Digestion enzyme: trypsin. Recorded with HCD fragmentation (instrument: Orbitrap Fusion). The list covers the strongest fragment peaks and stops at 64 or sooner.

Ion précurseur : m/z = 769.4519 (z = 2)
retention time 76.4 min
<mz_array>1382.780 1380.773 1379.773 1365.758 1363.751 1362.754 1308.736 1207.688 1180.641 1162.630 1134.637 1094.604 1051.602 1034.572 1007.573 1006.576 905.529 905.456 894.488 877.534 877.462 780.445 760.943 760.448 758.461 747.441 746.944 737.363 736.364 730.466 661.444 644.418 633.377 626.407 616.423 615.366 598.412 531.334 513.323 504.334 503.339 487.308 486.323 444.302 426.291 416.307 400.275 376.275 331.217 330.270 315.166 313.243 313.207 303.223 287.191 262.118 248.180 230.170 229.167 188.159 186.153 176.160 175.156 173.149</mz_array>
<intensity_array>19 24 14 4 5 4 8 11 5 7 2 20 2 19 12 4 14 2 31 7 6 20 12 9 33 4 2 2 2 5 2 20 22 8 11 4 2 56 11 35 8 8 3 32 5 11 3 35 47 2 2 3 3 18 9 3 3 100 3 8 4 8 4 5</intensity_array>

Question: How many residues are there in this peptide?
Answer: A total of 9 residues.

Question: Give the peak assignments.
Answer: tag ion at 230.170; int. NF at 262.118; a1 at 303.223; int. SIN at 315.166; b1 at 331.217; y1 at 376.275; a2 at 416.307; b2-H2O at 426.291; b2 at 444.302; y2-H2O at 486.323; y2-NH3 at 487.308; a3 at 503.339; y2 at 504.334; b3-H2O at 513.323; b3 at 531.334; y3-H2O at 615.366; a4 at 616.423; b4-H2O at 626.407; y3 at 633.377; b4 at 644.418; a5 at 730.466; b5 at 758.461; p-H2O(2+) at 760.448; p-NH3(2+) at 760.943; y4 at 780.445; y5-NH3 at 877.462; a6 at 877.534; y5 at 894.488; b6 at 905.529; a7 at 1006.576; y6 at 1007.573; b7 at 1034.572; y7 at 1094.604; a8 at 1134.637; b8 at 1162.630; y8 at 1207.688

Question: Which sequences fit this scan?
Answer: (+229.16)-TLSINFEQK(+229.16)
Confidence: 0.99
Alternative assignments: none found

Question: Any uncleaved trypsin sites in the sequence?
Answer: The peptide contains none.